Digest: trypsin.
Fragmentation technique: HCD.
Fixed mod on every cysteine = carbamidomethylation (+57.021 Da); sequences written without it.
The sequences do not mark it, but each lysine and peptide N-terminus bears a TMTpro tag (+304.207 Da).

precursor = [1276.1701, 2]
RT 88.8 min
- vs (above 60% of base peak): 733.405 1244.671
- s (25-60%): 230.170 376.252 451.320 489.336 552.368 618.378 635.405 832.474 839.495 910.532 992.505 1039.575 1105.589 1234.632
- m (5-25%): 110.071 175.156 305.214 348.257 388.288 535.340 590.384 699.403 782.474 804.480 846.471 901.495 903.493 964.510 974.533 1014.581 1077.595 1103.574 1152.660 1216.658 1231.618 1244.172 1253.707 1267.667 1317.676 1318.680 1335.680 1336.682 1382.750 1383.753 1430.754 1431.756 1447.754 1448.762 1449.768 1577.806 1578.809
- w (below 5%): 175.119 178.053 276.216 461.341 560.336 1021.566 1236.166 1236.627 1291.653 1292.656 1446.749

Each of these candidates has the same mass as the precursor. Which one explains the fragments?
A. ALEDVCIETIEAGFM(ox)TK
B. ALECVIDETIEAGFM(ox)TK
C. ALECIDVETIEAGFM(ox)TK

Result: A, ALEDVCIETIEAGFM(ox)TK. How many b and y ions match? 20 for A, 17 for B and 17 for C.

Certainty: 99%
Annotated peaks:
451.320,y1
552.368,y2
699.403,y3
846.471,y4
903.493,y5
974.533,y6
1103.574,y7
1216.658,y8
1446.749,y10
376.252,b1
489.336,b2
618.378,b3
733.405,b4
832.474,b5
992.505,b6
1105.589,b7
1234.632,b8
1335.680,b9
1448.762,b10
1577.806,b11
535.340,y2-NH3
635.405,y3-CH4SO
782.474,y4-CH4SO
839.495,y5-CH4SO
910.532,y6-CH4SO
1039.575,y7-CH4SO
1152.660,y8-CH4SO
1253.707,y9-CH4SO
1382.750,y10-CH4SO
1317.676,b9-H2O
1430.754,b10-H2O
348.257,a1
461.341,a2
590.384,a3
804.480,a5
964.510,a6
1077.595,a7
1244.172,parent-CH4SO^2+
305.214,intact tag
1318.680,b9-H2O 13C
1336.682,b9 13C
1383.753,y10-CH4SO 13C
1431.756,b10-H2O 13C
1447.754,y10 13C
1449.768,b10 13C
1578.809,b11 13C